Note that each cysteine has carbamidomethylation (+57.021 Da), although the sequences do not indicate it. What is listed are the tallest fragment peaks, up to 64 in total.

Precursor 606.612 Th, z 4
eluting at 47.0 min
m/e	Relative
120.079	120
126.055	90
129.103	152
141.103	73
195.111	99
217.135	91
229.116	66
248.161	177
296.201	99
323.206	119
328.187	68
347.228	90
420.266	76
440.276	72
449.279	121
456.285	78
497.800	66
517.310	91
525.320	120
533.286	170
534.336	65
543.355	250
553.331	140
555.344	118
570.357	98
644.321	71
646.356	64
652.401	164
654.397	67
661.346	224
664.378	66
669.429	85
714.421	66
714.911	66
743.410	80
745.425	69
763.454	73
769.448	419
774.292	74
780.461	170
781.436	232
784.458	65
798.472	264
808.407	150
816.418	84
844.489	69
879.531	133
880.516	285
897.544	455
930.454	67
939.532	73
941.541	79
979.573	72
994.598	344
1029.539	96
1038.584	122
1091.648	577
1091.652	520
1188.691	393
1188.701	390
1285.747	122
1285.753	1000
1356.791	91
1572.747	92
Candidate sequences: {"QTIKVVEVVAAPPPPKPEPVVTK": "95%"}
Modifications: none; Intensity explained: 63%; Bonds covered: 14 of 22; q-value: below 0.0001; Species: Cyprinus carpio; Measured neutral mass: 2422.419 Da; Order not fixed by the main ion series: Q1-V5, P15-K16, P17-E18, P19-V20, T22-K23
Fragment assignments: {"y1-18": 129.10, "y2": 248.16, "int. PPK": 323.21, "y6-17(2+)": 328.19, "y3": 347.23, "b8-18(2+)": 440.28, "b8(2+)": 449.28, "int. KVVE": 456.29, "y9(2+)": 497.80, "b10-18(2+)": 525.32, "b10(2+)": 534.34, "y5": 543.36, "b5-17": 553.33, "b5": 570.36, "int. PPPKPE": 646.36, "b6-17": 652.40, "b6": 669.43, "y14(2+)": 714.42, "y7": 769.45, "b7-18": 780.46, "b7-17": 781.44, "b7": 798.47, "b8-18": 879.53, "b8-17": 880.52, "b8": 897.54, "b9-17": 979.57, "y9": 994.60, "y10": 1091.65, "y11": 1188.70, "y12": 1285.75, "y13": 1356.79}

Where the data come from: Source organism: Cyprinus carpio. Protease for the digest: trypsin. For these measurements the instrument was TripleTOF 5600.